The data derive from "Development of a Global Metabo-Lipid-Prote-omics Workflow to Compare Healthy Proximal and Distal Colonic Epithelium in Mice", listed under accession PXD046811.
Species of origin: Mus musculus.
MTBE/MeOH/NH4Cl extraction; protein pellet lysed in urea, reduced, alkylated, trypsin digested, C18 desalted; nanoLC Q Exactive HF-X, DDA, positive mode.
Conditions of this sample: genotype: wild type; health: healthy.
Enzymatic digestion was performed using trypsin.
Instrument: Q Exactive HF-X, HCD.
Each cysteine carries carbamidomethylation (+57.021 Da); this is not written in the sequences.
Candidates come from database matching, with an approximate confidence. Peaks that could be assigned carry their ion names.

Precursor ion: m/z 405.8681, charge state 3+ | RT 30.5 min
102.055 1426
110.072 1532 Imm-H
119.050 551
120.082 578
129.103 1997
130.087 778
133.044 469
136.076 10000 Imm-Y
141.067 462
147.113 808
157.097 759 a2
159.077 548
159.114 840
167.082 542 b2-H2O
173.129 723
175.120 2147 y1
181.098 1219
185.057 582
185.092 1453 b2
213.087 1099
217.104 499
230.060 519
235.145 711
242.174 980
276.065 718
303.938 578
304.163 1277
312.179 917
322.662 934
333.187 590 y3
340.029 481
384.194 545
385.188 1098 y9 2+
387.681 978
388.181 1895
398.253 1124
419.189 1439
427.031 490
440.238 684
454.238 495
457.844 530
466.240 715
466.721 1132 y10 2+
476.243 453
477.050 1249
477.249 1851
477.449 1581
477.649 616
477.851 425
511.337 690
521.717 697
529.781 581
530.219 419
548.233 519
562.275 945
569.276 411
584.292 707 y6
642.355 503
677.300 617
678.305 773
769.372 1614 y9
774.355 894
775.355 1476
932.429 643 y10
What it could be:
1) PSVYGGAGGHGTR	99%
Mods: none | Elemental formula: C51H78N18O17 | Calculated monoisotopic mass: 1214.5792 Da | Share of listed intensity explained: 34% | Bond coverage: 6 of 12 | Source protein: Keratin, type I cytoskeletal 20 (Krt20, Q9D312) | Organism: Mus musculus | Order taken from the database: P1-S2, G5-A7, G8-H10, G11-T12